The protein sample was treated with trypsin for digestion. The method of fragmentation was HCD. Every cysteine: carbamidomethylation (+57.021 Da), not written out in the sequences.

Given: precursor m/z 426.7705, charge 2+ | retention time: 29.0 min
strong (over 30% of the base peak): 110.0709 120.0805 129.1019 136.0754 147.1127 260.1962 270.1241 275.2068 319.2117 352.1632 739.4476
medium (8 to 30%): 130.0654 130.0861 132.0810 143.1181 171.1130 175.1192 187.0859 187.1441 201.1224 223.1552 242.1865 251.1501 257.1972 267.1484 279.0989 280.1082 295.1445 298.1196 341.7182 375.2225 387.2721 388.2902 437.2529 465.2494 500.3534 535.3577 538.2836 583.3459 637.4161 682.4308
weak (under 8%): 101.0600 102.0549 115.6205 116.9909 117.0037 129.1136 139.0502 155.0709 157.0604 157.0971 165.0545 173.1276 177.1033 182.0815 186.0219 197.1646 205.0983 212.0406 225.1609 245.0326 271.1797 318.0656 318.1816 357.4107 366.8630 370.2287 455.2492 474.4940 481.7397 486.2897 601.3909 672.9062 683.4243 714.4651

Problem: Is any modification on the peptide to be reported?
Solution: No modification to report.

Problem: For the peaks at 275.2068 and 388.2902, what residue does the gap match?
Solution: The observed gap, 113.0834, agrees with the residue mass of leucine or isoleucine (L/I), 113.0841.

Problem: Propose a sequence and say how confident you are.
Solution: LGFFIKK
Estimated confidence: 0.99

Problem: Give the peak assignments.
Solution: imm F = 120.0805, y1-H2O = 129.1019, y1-NH3 = 130.0861, a2 = 143.1181, y1 = 147.1127, b2 = 171.1130, y2-H2O = 257.1972, y2 = 275.2068, b3 = 318.1816, y5²⁺ = 341.7182, GFF internal = 352.1632, y6²⁺ = 370.2287, y3 = 388.2902, a4 = 437.2529, b4 = 465.2494, y4 = 535.3577, y5 = 682.4308, y6 = 739.4476